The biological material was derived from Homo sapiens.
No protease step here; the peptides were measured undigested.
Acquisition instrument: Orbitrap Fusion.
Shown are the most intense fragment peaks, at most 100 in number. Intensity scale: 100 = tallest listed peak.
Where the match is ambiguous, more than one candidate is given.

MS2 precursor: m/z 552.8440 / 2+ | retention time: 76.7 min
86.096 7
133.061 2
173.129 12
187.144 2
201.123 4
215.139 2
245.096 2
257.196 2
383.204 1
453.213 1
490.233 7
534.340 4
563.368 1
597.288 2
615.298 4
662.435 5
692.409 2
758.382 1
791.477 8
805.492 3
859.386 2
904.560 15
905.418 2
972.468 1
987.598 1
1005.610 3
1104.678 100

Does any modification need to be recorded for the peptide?
None to report.

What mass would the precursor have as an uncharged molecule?
In daltons, 1103.673, from (m/z − 1.00728) × 2.

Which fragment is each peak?
mz,ion
534.340,y4
662.435,y5
791.477,y6
904.560,y7
201.123,b2
987.598,b8
173.129,a2
1104.678,parent
86.096,Imm-L/I

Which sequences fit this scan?
SILEKFIRV
Reliability: 99%